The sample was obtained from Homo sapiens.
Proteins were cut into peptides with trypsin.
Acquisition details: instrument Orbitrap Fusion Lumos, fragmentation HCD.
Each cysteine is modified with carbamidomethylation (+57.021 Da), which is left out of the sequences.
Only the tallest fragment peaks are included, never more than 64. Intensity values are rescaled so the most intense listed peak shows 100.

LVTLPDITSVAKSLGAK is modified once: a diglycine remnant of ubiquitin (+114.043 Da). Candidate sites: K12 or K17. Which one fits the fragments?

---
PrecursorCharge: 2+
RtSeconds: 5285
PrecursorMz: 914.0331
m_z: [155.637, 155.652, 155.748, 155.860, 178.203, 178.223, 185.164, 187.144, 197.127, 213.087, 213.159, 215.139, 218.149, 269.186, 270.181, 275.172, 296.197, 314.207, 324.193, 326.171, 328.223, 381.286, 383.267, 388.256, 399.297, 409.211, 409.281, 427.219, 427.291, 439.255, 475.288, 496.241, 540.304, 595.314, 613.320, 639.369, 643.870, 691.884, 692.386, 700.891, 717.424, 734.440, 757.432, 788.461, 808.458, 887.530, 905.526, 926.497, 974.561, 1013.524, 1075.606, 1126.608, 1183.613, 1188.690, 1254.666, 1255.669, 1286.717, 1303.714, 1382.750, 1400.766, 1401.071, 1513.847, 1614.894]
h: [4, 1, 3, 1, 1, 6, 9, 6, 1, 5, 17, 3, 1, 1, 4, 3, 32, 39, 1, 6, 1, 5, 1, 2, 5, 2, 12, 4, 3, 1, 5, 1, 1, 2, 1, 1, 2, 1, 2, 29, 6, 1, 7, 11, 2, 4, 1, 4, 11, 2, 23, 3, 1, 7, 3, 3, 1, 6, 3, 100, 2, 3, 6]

Agreement with y3+ at 275.172, y4+ at 388.256 and y5+ at 475.288 is found for K12 but not for K17. The answer is K12, corresponding to LVTLPDITSVAK[GG]SLGAK.

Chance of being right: 99%
Explained peaks: 185.16 (a2+) | 187.14 (internal TL-CO) | 197.13 (internal TL-H2O) | 213.09 (internal PD) | 213.16 (b2+) | 215.14 (internal TL) | 218.15 (y2+) | 275.17 (y3+) | 296.20 (b3-H2O+) | 314.21 (b3+) | 326.17 (internal LPD) | 388.26 (y4+) | 399.30 (a4+) | 409.28 (b4-H2O+) | 427.22 (internal TLPD) | 427.29 (b4+) | 439.26 (internal LPDI) | 475.29 (y5+) | 613.32 (internal PDITSV) | 639.37 (b6+) | 691.88 (y13-H2O++) | 692.39 (y13-NH3++) | 700.89 (y13++) | 717.42 (y6+) | 734.44 (b7-H2O+) | 757.43 (y14++) | 788.46 (y7+) | 887.53 (y8+) | 905.53 (prec-NH3++) | 974.56 (y9+) | 1075.61 (y10+) | 1188.69 (y11+) | 1303.71 (y12+) | 1382.75 (y13-H2O+) | 1400.77 (y13+) | 1513.85 (y14+) | 1614.89 (y15+)